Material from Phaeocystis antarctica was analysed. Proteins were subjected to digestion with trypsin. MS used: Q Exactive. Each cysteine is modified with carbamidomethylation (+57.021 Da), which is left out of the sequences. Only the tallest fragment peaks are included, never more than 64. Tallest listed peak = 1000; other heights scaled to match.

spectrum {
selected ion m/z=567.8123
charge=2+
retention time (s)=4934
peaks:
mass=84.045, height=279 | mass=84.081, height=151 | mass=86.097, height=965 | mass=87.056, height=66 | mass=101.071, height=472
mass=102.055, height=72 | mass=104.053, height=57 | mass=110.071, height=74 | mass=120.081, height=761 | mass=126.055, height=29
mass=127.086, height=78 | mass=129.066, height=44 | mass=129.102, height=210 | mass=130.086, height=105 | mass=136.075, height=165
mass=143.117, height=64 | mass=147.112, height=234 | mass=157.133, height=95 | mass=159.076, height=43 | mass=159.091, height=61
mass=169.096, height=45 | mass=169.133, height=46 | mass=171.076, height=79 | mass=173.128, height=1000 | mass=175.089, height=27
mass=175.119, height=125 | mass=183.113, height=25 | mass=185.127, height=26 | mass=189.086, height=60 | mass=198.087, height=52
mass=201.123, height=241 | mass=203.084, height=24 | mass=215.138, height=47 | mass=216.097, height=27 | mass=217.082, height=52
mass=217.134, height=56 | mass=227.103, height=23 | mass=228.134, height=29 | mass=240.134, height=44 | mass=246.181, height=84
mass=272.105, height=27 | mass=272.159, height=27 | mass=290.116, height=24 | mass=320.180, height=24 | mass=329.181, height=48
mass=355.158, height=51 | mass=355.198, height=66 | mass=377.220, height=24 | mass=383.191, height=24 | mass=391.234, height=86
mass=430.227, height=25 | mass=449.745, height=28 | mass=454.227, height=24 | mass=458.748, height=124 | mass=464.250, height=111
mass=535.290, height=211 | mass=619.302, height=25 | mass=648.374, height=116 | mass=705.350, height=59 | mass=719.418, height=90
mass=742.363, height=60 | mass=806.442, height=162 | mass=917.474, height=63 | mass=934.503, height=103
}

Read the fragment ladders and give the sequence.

In neutral form, the 2+ precursor at m/z 567.8123 has a mass of 1133.610 Da.

Reading the y ions from the C-terminus, with water plus a proton (19.018) as the start:
y1 147.112: +128.094 = K
y2 246.181: +99.069 = V
y3 377.220: +131.039 = M
y4 464.250: +87.030 = S
y5 535.290: +71.040 = A
y6 648.374: +113.084 = L/I
y8 806.442: +158.068 = a gap consistent with A + S, or G + T
y9 934.503: +128.061 = Q
Between the last y ion and the whole peptide (MH+): 200.11 = a gap consistent with L/I + S, or T + V

For the b series, read from the N-terminus and start from a proton (1.007):
b2 201.123: +200.116 = a gap consistent with L/I + S, or T + V
b3 329.181: +128.058 = Q

The steps fix [gap 200.116]Q[gap 158.068]LASMVK, where a mass stands for residues that they leave open. Mass does not tell L from I, so L stands for either.

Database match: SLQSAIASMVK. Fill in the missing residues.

200.116 Da is SL, whose residues add up to 200.116.
158.068 Da is SA, whose residues add up to 158.069.
Its calculated mass is 1133.611 Da, and the precursor gives 1133.610.

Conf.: confident
Marked peaks:
147.112: y1
246.181: y2
377.220: y3
464.250: y4
535.290: y5
648.374: y6
806.442: y8
934.503: y9
201.123: b2
329.181: b3
129.102: y1-H2O
130.086: y1-NH3
917.474: y9-NH3
458.748: y9-H2O^2+
183.113: b2-H2O
173.128: a2
157.133: int(AI-CO)
159.076: int(SA)
185.127: int(AI)
198.087: int(QS-H2O)
216.097: int(QS)
272.105: int(ASM-H2O)
272.159: int(SAI)
290.116: int(ASM)
84.045: imm. Q-NH3
84.081: imm. K-NH3
86.097: imm. L/I
101.071: imm. Q
104.053: imm. M